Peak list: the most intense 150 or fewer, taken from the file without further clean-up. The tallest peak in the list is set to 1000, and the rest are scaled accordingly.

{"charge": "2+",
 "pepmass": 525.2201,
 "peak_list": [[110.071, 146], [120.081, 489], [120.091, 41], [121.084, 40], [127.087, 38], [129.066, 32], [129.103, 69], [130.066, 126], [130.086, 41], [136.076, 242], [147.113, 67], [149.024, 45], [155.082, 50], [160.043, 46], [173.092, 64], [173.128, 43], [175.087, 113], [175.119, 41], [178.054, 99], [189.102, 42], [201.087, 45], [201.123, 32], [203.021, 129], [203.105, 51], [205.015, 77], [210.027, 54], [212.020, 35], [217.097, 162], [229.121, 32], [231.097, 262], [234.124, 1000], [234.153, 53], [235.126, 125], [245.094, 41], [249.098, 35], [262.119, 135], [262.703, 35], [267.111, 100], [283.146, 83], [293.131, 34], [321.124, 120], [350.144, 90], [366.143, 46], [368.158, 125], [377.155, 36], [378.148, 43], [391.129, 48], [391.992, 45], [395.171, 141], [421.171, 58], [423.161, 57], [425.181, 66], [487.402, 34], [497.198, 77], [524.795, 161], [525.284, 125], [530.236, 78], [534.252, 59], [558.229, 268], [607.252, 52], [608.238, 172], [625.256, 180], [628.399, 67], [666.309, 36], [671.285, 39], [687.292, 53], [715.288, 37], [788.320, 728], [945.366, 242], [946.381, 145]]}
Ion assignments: immonium H 110.071, immonium F 120.081, immonium F iso1 121.084, immonium Y 136.076, y2 231.097, a2 234.124, a2 iso1 235.126, b2-NH3 245.094, int(EH-H2O) 249.098, b2 262.119, int(EH) 267.111, y3-H2O 350.144, y3 368.158, int(YQE) 421.171, b3 425.181, y4 497.198, int(YQEH) 558.229, y5-H2O 607.252, y5 625.256, y6 788.320
First choice: NFYQEHPD (prob. 99%)
Formula: C47H60N12O16; Mass error: +0.6 ppm; Intensity explained: 54%; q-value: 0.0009; Protein match: Probable ATP-dependent RNA helicase DDX5 (DDX5, P17844); Neutral mass: 1048.426 Da; Peptide ends: one end was not made by the enzyme; Order not shown by the fragments: N1-F2, P7-D8

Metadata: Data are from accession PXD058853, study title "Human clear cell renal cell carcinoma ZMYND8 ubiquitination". This one is from Homo sapiens. Experimental condition: strain: HEK293T; material: cell lysate immunoprecipitate; genotype: overexpression of tagged ZMYND8, ubiquitin and SPOP. The protein sample was treated with trypsin for digestion. Acquired on LTQ Orbitrap Elite. Peaks come from MaxQuant's processed lists, in which most multiply charged fragments are given as 1+.